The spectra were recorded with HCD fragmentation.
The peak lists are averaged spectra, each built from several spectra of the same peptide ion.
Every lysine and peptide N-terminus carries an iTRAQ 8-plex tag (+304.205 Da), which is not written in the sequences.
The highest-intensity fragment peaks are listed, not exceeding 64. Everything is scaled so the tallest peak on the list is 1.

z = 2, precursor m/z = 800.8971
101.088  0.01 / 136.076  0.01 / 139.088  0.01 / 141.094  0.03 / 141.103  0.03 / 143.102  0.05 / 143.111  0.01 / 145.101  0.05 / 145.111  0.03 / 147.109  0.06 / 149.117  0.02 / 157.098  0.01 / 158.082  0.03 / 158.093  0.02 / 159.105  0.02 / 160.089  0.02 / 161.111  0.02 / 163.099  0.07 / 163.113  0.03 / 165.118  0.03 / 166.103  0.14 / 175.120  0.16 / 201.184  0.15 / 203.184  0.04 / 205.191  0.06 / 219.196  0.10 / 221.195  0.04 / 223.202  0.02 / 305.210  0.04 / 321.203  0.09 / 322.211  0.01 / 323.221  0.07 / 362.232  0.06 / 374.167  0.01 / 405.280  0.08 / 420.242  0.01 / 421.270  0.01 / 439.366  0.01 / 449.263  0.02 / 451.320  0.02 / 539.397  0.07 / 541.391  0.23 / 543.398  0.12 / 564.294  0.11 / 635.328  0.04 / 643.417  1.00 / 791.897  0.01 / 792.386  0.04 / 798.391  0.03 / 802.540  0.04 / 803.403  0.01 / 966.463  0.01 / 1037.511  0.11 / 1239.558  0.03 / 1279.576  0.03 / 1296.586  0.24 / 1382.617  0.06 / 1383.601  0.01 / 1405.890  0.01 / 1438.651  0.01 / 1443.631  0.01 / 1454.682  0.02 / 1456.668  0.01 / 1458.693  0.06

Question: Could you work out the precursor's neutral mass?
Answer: Mass (neutral) 1599.780 Da, computed as (m/z − 1.00728) × 2.

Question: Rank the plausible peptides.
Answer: GSDAYNQGLSER - 99%

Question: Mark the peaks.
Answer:
136.076	Y immonium
158.093	y1-NH3
175.120	y1
305.210	tag ion
362.232	b1
374.167	y3-NH3
421.270	a2
449.263	b2
564.294	b3
635.328	b4
791.897	precursor-H2O(2+)
792.386	precursor-NH3(2+)
798.391	b5
803.403	y7
966.463	y8
1037.511	y9
1239.558	y11

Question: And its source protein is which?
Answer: Outer membrane protein A (ompA, P0A910), residues 265 to 276.